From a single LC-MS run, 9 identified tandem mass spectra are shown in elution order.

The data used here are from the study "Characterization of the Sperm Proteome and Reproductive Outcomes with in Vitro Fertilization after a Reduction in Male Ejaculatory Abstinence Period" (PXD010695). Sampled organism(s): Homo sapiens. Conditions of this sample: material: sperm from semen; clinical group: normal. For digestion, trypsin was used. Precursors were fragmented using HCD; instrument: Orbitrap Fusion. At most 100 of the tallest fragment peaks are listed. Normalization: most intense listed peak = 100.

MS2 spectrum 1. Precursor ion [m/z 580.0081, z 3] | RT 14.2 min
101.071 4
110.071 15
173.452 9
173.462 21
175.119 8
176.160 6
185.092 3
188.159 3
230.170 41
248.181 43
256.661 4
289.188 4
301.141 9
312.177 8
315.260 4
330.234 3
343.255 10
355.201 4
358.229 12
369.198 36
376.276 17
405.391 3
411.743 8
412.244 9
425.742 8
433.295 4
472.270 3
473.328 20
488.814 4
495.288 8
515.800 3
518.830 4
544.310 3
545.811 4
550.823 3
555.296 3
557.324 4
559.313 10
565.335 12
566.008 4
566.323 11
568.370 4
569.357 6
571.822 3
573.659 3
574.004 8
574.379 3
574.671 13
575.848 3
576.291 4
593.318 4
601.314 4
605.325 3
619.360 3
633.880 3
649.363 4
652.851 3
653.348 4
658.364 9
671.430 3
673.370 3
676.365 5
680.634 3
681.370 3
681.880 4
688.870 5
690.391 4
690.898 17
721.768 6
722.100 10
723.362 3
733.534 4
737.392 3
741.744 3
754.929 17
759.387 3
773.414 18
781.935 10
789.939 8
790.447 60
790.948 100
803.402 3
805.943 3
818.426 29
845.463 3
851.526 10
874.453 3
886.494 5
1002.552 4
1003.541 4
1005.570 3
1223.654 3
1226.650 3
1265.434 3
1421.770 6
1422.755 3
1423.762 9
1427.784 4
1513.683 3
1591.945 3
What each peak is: y1 376.276, y2 733.534, y5 2+ 518.830, y6 2+ 569.357, y7 2+ 633.880, y8 2+ 690.898, b1 358.229, b2 472.270, b3 601.314, b5 803.402, b6 874.453, b8 2+ 681.880, b8-NH3 2+ 673.370, a1 330.234, parent-H2O 3+ 574.004, Q immonium 101.071, whole tag 230.170
Candidates, best first:
1. [TMT6plex]-QNETTAMK[TMT6plex]K[TMT6plex] - 90%

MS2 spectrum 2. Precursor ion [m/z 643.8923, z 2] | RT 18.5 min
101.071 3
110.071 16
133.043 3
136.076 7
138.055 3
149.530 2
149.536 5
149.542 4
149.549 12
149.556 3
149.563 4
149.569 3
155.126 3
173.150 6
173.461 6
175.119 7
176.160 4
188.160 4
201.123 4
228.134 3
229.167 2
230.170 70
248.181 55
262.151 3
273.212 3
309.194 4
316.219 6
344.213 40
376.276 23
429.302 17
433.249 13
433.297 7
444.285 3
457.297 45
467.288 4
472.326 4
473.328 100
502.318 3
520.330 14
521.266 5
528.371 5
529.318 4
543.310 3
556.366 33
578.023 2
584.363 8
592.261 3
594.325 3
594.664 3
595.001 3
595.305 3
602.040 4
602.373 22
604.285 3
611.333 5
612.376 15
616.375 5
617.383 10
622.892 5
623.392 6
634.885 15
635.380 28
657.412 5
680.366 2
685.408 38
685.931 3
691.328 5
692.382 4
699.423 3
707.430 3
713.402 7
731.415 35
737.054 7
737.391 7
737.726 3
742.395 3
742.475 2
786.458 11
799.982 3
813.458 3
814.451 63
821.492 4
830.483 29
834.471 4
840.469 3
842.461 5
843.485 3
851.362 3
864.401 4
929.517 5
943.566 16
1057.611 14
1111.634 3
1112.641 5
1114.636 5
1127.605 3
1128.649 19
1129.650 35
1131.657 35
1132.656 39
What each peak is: y1 376.276, y2 473.328, y3 602.373, y4 731.415, y5 830.483, y6 943.566, b1 344.213, b2 457.297, b3 556.366, b4 685.408, b5 814.451, y3-H2O 584.363, y4-H2O 713.402, y5-NH3 813.458, a1 316.219, a2 429.302, a3 528.371, a4 657.412, a5 786.458, parent-H2O 2+ 634.885, parent-NH3 2+ 635.380, whole tag 230.170
Candidates, best first:
1. [TMT6plex]-NLVEEPK[TMT6plex] - 99%

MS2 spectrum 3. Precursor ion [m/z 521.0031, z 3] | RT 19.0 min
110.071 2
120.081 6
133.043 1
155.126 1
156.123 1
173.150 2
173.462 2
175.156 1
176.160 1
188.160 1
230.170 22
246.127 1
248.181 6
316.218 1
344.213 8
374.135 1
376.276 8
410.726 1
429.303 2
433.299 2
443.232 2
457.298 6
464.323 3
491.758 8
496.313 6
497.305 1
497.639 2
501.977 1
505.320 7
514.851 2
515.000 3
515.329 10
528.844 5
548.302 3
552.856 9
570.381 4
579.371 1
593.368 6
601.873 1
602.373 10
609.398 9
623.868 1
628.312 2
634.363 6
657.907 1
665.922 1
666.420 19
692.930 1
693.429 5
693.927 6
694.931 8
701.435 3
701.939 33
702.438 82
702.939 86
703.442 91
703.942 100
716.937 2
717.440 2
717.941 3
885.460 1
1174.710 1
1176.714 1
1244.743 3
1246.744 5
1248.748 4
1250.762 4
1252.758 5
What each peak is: y1 376.276, y2 505.320, y3 634.363, y4 2+ 496.313, y5 2+ 552.856, y6 2+ 609.398, b1 344.213, b2 457.298, b3 570.381, b4 2+ 464.323, b5 2+ 528.844, b6 2+ 593.368, a1 316.218, a2 429.303, parent-H2O 3+ 515.000, parent-NH3 3+ 515.329, whole tag 230.170
Candidates, best first:
1. [TMT6plex]-NLLK[TMT6plex]EEK[TMT6plex] - 90%

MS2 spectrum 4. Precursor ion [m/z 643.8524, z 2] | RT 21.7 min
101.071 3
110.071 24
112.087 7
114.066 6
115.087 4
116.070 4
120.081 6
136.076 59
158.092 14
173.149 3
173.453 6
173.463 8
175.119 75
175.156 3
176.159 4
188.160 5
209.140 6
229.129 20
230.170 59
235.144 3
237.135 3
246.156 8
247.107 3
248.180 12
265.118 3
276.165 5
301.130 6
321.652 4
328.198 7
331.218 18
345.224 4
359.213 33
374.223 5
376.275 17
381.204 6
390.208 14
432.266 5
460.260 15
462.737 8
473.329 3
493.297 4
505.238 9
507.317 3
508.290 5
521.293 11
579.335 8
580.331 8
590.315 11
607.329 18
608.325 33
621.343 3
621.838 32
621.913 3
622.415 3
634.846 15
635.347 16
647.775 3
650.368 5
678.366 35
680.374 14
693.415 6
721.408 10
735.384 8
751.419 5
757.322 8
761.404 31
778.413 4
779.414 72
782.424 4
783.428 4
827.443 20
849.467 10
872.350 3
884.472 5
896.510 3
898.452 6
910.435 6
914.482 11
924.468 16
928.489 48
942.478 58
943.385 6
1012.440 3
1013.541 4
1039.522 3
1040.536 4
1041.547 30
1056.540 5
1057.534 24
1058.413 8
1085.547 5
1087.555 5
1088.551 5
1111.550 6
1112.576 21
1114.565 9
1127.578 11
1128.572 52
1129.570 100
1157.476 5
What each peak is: y1 175.119, y2 246.156, y3 345.224, y4 508.290, y6 680.374, y7 827.443, y8 928.489, b1 359.213, b2 460.260, b3 607.329, b4 678.366, b5 779.414, b6 942.478, b7 1041.547, b8 1112.576, y1-NH3 158.092, y2-NH3 229.129, y3-NH3 328.198, b5-H2O 761.404, b6-H2O 924.468, a1 331.218, a2 432.266, a3 579.335, a4 650.368, a5 751.419, a6 914.482, parent-H2O 2+ 634.846, internal-TY-H2O 247.107, internal-TY 265.118, R-NH3 immonium 112.087, F immonium 120.081, Y immonium 136.076, whole tag 230.170, parent-H2O 2+ iso1 635.347
Candidates, best first:
1. [TMT6plex]-ETFATYVAR - 99%

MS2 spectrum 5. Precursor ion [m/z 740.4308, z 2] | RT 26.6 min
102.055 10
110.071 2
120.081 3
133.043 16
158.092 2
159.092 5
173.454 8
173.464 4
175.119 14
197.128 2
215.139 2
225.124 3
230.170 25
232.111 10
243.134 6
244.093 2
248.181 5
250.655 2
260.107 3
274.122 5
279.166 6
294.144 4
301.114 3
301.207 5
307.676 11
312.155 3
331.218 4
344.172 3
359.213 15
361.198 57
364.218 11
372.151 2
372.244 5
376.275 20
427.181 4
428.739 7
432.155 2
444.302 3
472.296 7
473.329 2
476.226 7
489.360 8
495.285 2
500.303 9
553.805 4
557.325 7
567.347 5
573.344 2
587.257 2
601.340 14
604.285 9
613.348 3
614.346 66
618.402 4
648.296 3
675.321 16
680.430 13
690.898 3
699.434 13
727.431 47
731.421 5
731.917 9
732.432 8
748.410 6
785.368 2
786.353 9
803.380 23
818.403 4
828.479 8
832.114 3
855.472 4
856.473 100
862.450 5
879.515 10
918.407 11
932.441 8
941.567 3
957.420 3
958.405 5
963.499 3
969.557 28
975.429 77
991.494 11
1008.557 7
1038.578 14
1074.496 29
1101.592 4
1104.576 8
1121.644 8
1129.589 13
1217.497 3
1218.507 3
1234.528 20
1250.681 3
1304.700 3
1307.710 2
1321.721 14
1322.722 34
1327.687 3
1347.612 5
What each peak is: y1 376.275, y2 489.360, y3 618.402, y5 879.515, y6 1008.557, y7 1121.644, b1 359.213, b2 472.296, b3 601.340, b4 748.410, b5 862.450, b6 991.494, b7 1104.576, a1 331.218, a2 444.302, a3 573.344, a6 963.499, parent-H2O 2+ 731.421, parent-NH3 2+ 731.917, E immonium 102.055, F immonium 120.081, whole tag 230.170
Candidates, best first:
1. [TMT6plex]-ELEFNEIK[TMT6plex] - 90%

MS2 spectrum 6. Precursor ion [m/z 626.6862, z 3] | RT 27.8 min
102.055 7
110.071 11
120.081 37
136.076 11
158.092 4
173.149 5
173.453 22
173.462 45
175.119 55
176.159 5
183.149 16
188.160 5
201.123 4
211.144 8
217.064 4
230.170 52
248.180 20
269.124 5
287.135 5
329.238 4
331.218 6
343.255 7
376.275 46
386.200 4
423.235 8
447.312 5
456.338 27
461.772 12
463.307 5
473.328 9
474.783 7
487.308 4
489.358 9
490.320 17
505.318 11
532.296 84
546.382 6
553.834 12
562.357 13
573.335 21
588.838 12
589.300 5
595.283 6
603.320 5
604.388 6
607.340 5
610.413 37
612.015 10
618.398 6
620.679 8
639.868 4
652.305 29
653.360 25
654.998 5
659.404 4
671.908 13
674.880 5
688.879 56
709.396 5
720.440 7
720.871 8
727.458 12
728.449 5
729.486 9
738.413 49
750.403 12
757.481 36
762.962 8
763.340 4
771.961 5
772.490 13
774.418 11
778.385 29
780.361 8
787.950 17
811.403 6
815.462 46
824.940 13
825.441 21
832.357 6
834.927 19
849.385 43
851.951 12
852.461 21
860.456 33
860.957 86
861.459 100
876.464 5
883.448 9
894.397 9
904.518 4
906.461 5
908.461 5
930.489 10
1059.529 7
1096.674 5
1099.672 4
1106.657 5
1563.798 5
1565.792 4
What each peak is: y1 175.119, y5 573.335, y7 815.462, y8 930.489, y9 1059.529, y11 2+ 774.418, b1 331.218, b4 2+ 474.783, b5 2+ 532.296, b6 2+ 588.838, b7 2+ 653.360, b8 2+ 688.879, b9 2+ 738.413, b10 2+ 787.950, b11 2+ 852.461, y1-NH3 158.092, y2-NH3 287.135, y3-NH3 386.200, parent-H2O 3+ 620.679, E immonium 102.055, whole tag 230.170
Candidates, best first:
1. [TMT6plex]-TMK[TMT6plex]EDLEAVVER - 99%

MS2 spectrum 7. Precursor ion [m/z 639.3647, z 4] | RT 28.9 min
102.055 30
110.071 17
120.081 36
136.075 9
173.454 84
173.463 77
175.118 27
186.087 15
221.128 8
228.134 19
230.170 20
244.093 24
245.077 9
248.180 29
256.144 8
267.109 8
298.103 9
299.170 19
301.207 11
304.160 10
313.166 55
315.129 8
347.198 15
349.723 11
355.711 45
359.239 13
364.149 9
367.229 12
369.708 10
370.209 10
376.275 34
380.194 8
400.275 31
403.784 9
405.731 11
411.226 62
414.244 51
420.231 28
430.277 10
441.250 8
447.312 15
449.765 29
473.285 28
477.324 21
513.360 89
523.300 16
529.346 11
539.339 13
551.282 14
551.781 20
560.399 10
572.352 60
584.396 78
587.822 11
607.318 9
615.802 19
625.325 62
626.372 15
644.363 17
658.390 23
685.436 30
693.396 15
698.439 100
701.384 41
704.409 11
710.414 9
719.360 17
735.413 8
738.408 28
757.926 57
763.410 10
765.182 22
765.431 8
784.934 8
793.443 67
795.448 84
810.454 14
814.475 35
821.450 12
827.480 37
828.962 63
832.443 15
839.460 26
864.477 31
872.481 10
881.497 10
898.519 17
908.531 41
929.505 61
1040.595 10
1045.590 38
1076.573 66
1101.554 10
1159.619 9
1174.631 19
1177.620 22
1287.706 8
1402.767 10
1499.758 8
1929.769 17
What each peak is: y1 175.118, y3 359.239, y4 430.277, y5 529.346, y6 658.390, y7 795.448, y8 908.531, y9 1045.590, y9 2+ 523.300, y10 1174.631, y10 2+ 587.822, y11 1287.706, y11 2+ 644.363, y12 2+ 701.384, y13 2+ 757.926, y14 2+ 793.443, y15 2+ 828.962, y16 2+ 864.477, b1 301.207, b2 400.275, b3 513.360, b4 584.396, b5 698.439, b6 827.480, b7 898.519, b9 1040.595, y14-NH3 2+ 784.934, b6-NH3 810.454, b7-NH3 881.497, internal-LAN 299.170, internal-ANE 315.129, internal-AALN 370.209, internal-LEH 380.194, E immonium 102.055, H immonium 110.071, whole tag 230.170
Candidates, best first:
1. [TMT6plex]-AVLANEAAALNLEHLHEVAALR - 99%

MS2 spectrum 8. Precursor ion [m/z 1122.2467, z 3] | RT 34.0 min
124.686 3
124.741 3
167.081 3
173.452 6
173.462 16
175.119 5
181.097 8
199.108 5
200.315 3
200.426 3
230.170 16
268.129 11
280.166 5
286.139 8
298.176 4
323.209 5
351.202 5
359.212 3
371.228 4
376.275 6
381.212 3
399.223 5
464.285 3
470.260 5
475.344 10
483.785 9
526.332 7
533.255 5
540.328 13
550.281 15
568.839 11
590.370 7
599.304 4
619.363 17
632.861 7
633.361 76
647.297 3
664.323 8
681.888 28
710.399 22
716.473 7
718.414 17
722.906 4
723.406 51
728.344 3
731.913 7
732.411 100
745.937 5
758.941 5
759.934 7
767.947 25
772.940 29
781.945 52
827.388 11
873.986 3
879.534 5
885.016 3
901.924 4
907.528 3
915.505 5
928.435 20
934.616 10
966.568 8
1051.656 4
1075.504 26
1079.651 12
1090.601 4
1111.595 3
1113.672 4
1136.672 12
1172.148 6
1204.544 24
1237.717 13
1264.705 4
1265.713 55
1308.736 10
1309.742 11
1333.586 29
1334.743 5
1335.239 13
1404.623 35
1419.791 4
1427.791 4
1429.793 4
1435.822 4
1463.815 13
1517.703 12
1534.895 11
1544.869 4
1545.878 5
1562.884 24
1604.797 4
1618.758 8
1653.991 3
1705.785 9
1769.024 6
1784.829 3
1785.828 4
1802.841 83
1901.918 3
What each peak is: y1 175.119, y4 550.281, y5 664.323, y6 827.388, y7 928.435, y8 1075.504, y9 1204.544, y10 1333.586, y11 1404.623, y12 1517.703, y13 1618.758, y14 1705.785, y15 1802.841, y15 2+ 901.924, y16 1901.918, b1 359.212, b2 716.473, b3 879.534, b4 966.568, b4 2+ 483.785, b5 1079.651, b5 2+ 540.328, b6 1136.672, b6 2+ 568.839, b7 1265.713, b7 2+ 633.361, b8 2+ 681.888, b9 1463.815, b9 2+ 732.411, b10 1562.884, b10 2+ 781.945, b12 2+ 873.986, y4-NH3 533.255, y5-NH3 647.297, y15-H2O 1784.829, y15-NH3 1785.828, b9-H2O 2+ 723.406, b10-H2O 1544.869, b10-H2O 2+ 772.940, b13-H2O 2+ 915.505, a5 1051.656, a7 1237.717, a9 1435.822, a10 1534.895, internal-PT-H2O 181.097, internal-PT 199.108, internal-PST-H2O 268.129, internal-PTV-H2O 280.166, internal-PST 286.139, internal-PTV 298.176, internal-PSTL 399.223, internal-PSTLA 470.260, internal-PSTLAE 599.304, whole tag 230.170, b10-H2O iso1 1545.878
Candidates, best first:
1. [TMT6plex]-EK[TMT6plex]YSIGEPTVPSTLAEEFTYNPFMR - 99%

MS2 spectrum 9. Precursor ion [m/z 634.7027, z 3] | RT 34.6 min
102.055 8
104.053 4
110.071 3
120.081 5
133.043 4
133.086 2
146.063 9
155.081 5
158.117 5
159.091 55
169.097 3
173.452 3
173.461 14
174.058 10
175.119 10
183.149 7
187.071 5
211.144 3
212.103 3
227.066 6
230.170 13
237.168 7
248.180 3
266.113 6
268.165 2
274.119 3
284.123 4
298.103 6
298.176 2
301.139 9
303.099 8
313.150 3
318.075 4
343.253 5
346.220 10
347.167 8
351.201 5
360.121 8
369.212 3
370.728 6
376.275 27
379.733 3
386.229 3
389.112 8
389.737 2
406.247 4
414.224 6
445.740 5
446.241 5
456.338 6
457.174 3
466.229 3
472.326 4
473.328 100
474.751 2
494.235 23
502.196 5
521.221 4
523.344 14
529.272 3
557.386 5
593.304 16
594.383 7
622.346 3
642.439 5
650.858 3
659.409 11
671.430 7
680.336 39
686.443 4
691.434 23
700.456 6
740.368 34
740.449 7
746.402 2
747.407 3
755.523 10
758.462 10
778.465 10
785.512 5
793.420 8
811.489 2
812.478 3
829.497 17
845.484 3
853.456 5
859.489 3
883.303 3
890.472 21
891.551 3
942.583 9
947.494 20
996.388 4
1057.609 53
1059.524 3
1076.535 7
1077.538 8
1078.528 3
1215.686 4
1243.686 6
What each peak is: y1 376.275, y2 473.328, y2 2+ 237.168, y3 659.409, y4 845.484, b1 343.253, b2 456.338, b3 557.386, b4 671.430, b5 758.462, b6 829.497, b7 942.583, b8 1057.609, b9 1243.686, b5-H2O 740.449, b6-H2O 811.489, b6-NH3 812.478, a9 1215.686, W immonium 159.091, whole tag 230.170
Candidates, best first:
1. [TMT6plex]-IITNSALDWWPK[TMT6plex] - 99%